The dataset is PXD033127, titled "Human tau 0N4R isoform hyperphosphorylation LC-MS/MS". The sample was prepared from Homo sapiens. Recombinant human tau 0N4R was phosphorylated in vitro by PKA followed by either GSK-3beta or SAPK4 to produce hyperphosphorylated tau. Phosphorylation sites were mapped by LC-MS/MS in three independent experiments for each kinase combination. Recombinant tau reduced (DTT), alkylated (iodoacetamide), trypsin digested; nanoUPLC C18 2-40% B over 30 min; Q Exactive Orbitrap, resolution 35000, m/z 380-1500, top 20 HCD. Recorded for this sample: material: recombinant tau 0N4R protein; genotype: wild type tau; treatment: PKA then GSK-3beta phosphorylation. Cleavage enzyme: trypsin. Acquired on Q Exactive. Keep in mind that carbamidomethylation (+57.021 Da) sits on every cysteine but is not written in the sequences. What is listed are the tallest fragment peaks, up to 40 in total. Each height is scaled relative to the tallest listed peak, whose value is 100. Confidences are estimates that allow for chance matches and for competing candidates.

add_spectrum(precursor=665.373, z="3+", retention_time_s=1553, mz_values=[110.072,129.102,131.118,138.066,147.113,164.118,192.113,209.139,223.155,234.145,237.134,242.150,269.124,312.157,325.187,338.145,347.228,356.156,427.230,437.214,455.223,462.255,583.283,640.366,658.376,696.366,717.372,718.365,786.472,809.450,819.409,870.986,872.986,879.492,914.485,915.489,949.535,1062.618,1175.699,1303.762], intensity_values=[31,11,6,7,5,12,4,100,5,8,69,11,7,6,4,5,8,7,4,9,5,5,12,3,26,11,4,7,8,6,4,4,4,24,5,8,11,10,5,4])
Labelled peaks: none
Putative peptide: unknown
Neutral mass: 1993.097 Da